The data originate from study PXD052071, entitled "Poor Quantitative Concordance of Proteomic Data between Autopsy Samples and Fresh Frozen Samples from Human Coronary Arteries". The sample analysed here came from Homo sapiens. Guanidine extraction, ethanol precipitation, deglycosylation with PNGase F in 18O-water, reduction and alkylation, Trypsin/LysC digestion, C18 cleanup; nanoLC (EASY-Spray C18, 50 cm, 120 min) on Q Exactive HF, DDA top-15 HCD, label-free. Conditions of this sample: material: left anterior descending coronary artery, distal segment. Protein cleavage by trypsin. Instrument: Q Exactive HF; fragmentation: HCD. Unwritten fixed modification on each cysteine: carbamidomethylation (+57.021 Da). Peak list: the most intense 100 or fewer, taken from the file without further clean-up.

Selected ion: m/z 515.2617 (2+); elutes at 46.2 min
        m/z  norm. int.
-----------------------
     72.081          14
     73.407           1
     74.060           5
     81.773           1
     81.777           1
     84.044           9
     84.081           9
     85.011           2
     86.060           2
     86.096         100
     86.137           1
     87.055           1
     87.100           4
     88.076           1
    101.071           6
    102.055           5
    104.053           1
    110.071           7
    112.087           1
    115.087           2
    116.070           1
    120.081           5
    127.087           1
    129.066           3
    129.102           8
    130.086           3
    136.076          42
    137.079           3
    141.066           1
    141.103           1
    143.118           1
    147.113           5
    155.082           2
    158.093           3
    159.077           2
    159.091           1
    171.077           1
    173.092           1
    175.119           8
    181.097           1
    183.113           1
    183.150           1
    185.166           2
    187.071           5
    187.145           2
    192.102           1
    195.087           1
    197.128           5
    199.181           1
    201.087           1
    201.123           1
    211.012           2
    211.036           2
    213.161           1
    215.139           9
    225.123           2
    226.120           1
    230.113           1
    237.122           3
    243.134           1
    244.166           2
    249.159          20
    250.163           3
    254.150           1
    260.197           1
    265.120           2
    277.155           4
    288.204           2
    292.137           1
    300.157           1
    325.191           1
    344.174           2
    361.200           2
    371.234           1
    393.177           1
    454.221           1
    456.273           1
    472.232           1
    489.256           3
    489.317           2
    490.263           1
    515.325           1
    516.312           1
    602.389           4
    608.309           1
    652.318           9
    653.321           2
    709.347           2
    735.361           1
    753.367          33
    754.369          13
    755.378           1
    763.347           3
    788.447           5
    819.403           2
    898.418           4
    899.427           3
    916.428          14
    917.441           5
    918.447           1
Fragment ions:
74.060  T immonium
84.044  Q-NH3 immonium
86.096  L/I immonium
87.100  L/I immonium isotope
101.071  Q immonium
112.087  R-NH3 immonium
136.076  Y immonium
137.079  Y immonium isotope
158.093  y1-NH3
159.091  W immonium
175.119  y1
237.122  int(YT-CO)
249.159  a2
250.163  a2 isotope
265.120  int(YT)
277.155  b2
344.174  y2-NH3
361.200  y2
393.177  int(TYQ)
472.232  y3-NH3
489.256  y3
490.263  y3 isotope
652.318  y4
653.321  y4 isotope
735.361  y5-H2O
753.367  y5
754.369  y5 isotope
755.378  y5 2nd isotope
898.418  y6-H2O
899.427  y6-H2O isotope
916.428  y6
Ranking:
1. IYTYQWR [99%]
Modifications: none
Molecular formula: C50H68N12O12
Precursor error: +0.9 ppm
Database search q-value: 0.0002
Protein: Nidogen-1 (NID1, P14543)
Neutral mass: 1028.509 Da